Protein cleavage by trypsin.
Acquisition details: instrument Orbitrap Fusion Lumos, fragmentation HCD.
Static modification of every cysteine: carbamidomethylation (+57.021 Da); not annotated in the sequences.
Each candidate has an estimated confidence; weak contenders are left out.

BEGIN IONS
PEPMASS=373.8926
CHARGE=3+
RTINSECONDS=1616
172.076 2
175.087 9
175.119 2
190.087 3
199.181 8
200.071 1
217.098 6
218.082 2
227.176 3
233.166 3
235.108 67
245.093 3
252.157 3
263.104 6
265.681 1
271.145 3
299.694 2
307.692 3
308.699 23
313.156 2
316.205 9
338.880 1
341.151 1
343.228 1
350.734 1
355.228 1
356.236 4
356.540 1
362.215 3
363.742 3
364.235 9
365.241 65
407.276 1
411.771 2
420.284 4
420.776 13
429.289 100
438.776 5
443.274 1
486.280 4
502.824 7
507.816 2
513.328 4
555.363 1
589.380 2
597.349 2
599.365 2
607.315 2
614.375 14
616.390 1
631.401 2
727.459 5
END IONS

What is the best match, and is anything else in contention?
DFLLTARRK
ID confidence: almost certain

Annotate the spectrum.
265.681 y4^2, 631.401 y5 +T, 316.205 y5^2, 429.289 y7^2 +LL, 502.824 y8^2 +F, 263.104 b2 +DF, 513.328 y4-17, 614.375 y5-17, 307.692 y5-17^2, 727.459 y6-17, 363.742 y6-18^2, 364.235 y6-17^2, 420.284 y7-18^2, 420.776 y7-17^2, 245.093 b2-18, 235.108 a2, 199.181 int(LL-28), 227.176 int(LL)

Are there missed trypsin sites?
2, after R7 and R8.

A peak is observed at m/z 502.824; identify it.
The peak at m/z 502.824 belongs to y8^2, i.e. the last 8 residues (FLLTARRK), charge 2+.